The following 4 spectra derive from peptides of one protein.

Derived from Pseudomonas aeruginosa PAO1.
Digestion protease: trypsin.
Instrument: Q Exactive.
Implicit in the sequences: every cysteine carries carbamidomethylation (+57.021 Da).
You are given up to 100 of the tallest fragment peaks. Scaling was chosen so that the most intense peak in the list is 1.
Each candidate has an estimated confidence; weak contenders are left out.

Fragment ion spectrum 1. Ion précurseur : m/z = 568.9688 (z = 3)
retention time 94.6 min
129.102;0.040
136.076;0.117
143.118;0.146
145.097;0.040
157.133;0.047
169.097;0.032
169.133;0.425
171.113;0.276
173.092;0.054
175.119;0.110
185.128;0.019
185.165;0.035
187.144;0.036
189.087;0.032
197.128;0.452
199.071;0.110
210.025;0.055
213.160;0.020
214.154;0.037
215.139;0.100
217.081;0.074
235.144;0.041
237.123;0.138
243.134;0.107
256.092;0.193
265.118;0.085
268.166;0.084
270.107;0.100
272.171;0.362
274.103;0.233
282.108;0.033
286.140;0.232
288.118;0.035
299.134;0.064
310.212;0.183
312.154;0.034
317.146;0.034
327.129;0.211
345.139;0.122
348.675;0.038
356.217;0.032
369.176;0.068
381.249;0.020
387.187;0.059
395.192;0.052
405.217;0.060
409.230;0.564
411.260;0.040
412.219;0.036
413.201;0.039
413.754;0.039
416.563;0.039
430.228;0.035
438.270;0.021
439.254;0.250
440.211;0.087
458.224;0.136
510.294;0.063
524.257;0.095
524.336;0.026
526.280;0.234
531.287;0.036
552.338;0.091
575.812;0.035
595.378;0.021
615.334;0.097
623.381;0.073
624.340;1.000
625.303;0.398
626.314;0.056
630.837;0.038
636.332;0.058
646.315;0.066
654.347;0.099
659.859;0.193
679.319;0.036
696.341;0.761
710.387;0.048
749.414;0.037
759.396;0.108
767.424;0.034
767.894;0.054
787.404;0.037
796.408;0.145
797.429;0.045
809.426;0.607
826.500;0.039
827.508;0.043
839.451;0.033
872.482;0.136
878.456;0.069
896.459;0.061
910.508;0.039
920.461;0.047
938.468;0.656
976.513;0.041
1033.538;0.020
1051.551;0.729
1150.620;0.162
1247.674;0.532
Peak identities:
y(1) +R 175.119
y(2) +P 272.171
y(3) +H 409.230
y(4) +D 524.257
y(5) +T 625.303
y(6) +A 696.341
y(6)^2+ 348.675
y(7) +L 809.426
y(7)^2+ 405.217
y(8) +E 938.468
y(9) +L 1051.551
y(9)^2+ 526.280
y(10) +V 1150.620
y(10)^2+ 575.812
y(11) +P 1247.674
y(11)^2+ 624.340
y(12)^2+ +A 659.859
y(13)^2+ +T 710.387
y(14)^2+ +D 767.894
y(15)^2+ +G 796.408
b(2) +LG 171.113
b(3) +D 286.140
b(4) +T 387.187
b(5) +A 458.224
b(7) +PV 654.347
b(8) +L 767.424
y(6)-NH3 679.319
y(8)-H2O 920.461
y(9)-H2O 1033.538
y(11)-H2O^2+ 615.334
y(15)-H2O^2+ 787.404
b(4)-H2O 369.176
b(5)-H2O 440.211
b(7)-H2O 636.332
b(8)-H2O 749.414
b(9)-H2O 878.456
a(2) 143.118
a(5) 430.228
internal-TA-CO 145.097
internal-LA-CO 157.133
internal-AP 169.097
internal-PV-CO 169.133
internal-TA 173.092
internal-LA 185.128
internal-VL-CO 185.165
internal-DT-CO 189.087
internal-PV 197.128
internal-DT-H2O 199.071
internal-VL 213.160
internal-LE-CO 215.139
internal-DT 217.081
internal-LE 243.134
internal-GDT-H2O 256.092
internal-APV 268.166
internal-DTA-H2O 270.107
internal-GDT 274.103
internal-DTA 288.118
internal-PVL 310.212
internal-GDTA 345.139
internal-LEL 356.217
internal-APVL 381.249
internal-PVLE 439.254
internal-PVLEL 552.338
Leading candidate: LGDTAPVLELATDHPR (confidence 99%)

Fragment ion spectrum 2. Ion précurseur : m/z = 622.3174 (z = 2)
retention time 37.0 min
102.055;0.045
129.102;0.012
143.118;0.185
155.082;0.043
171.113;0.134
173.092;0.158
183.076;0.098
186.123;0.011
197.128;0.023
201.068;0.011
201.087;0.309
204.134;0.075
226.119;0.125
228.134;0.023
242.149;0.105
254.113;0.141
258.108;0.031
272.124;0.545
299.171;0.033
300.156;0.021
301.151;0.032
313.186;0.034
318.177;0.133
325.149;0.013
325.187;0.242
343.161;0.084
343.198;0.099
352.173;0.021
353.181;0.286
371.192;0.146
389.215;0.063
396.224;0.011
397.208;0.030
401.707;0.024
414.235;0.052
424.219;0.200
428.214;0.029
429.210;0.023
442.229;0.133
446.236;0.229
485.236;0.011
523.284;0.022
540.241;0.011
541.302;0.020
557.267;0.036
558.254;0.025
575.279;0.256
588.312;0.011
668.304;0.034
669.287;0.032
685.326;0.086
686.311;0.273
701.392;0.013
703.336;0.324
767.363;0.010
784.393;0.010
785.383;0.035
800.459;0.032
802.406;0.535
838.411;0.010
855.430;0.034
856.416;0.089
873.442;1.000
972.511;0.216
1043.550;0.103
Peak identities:
y(2) +GK 204.134
y(3) +N 318.177
y(4) +A 389.215
y(5) +G 446.236
y(6) +E 575.279
y(7) +Q 703.336
y(7)^2+ 352.173
y(8) +V 802.406
y(8)^2+ 401.707
y(9) +A 873.442
y(10) +V 972.511
y(11) +A 1043.550
b(2) +EA 201.087
b(3) +A 272.124
b(4) +V 371.192
b(5) +A 442.229
b(6) +V 541.302
y(1)-H2O 129.102
y(2)-H2O 186.123
y(3)-NH3 301.151
y(5)-NH3 429.210
y(6)-H2O 557.267
y(6)-NH3 558.254
y(7)-H2O 685.326
y(7)-NH3 686.311
y(8)-H2O 784.393
y(8)-NH3 785.383
y(9)-NH3 856.416
b(2)-H2O 183.076
b(3)-H2O 254.113
b(4)-H2O 353.181
b(5)-H2O 424.219
b(6)-H2O 523.284
a(1) 102.055
a(2) 173.092
a(4) 343.198
a(5) 414.235
internal-AV-CO 143.118
internal-AV 171.113
internal-VQ 228.134
internal-AAV 242.149
internal-QE 258.108
internal-AVQ 299.171
internal-AAVA 313.186
internal-AVQE 428.214
Leading candidate: EAAVAVQEGANGK (confidence 99%)

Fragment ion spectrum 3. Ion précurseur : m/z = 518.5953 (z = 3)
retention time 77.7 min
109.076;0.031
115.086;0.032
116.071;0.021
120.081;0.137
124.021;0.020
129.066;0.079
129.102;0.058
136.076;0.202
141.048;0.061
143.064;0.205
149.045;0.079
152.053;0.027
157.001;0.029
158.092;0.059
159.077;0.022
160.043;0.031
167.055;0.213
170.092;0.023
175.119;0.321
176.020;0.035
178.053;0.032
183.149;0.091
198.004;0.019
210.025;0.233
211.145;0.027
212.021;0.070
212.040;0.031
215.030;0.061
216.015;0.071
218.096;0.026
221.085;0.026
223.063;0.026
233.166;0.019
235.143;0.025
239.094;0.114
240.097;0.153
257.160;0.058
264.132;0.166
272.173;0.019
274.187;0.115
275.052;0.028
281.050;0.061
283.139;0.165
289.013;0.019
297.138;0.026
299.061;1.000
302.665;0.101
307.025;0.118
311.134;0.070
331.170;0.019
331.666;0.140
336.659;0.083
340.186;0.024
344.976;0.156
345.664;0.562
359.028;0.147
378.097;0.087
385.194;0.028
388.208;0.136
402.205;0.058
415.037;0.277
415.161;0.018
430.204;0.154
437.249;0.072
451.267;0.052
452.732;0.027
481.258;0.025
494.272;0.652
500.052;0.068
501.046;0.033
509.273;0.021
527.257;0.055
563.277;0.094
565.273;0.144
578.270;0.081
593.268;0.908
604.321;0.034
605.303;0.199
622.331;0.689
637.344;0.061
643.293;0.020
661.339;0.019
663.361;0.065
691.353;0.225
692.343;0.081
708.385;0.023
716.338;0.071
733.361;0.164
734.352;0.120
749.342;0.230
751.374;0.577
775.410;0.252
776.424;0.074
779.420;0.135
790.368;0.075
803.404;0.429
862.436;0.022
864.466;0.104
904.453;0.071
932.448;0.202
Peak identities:
y(1) +R 175.119
y(2) +V 274.187
y(3) +Y 437.249
y(4) +G 494.272
y(5) +Q 622.331
y(6) +E 751.374
y(8)^2+ +PL 481.258
b(2) +SA 159.077
b(3)^2+ +R 158.092
b(4) +D 430.204
b(5) +Y 593.268
b(5)^2+ 297.138
b(6)^2+ +P 345.664
b(7) +L 803.404
b(7)^2+ 402.205
b(8) +E 932.448
y(2)-NH3 257.160
y(5)-NH3 605.303
y(6)-H2O 733.361
y(6)-NH3 734.352
b(6)-H2O^2+ 336.659
a(5) 565.273
a(7) 775.410
a(8) 904.453
internal-PL-CO 183.149
internal-PL 211.145
internal-PLE 340.186
immonium Y 136.076
Leading candidate: SARDYPLEQGYVR (confidence 99%)

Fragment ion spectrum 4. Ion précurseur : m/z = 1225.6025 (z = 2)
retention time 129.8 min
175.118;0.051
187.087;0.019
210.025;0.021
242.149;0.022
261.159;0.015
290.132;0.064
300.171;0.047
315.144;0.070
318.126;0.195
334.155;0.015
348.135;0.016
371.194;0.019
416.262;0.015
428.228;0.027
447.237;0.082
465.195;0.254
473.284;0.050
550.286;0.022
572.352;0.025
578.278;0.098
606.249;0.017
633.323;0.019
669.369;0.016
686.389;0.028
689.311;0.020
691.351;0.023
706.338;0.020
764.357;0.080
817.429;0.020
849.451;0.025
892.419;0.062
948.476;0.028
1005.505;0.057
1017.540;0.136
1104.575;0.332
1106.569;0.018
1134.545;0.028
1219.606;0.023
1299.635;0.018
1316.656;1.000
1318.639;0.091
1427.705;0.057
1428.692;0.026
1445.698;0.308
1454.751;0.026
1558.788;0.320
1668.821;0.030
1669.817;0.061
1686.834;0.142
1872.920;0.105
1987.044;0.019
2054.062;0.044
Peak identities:
y(1) +R 175.118
y(4) +GLA 416.262
y(5) +G 473.284
y(6) +V 572.352
y(7) +N 686.389
y(8) +Y 849.451
y(10) +PA 1017.540
y(11) +S 1104.575
y(12) +D 1219.606
y(13) +P 1316.656
y(14) +E 1445.698
y(15) +L 1558.788
y(16) +Q 1686.834
y(17) +W 1872.920
b(2) +MW 318.126
b(3) +F 465.195
b(4) +L 578.278
b(5) +W 764.357
b(6) +Q 892.419
b(7) +L 1005.505
b(8) +E 1134.545
y(7)-NH3 669.369
y(13)-NH3 1299.635
y(14)-H2O 1427.705
y(14)-NH3 1428.692
y(16)-H2O 1668.821
y(16)-NH3 1669.817
a(2) 290.132
a(4) 550.286
internal-QL 242.149
internal-FL 261.159
internal-LW 300.171
internal-WQ 315.144
internal-WF 334.155
internal-QLE 371.194
internal-LWQ 428.228
internal-WFL 447.237
Leading candidate: MWFLWQLEPDSPAYNVGGLAR (confidence 99%)

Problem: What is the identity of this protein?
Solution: PvdL (pvdL, Q9I157).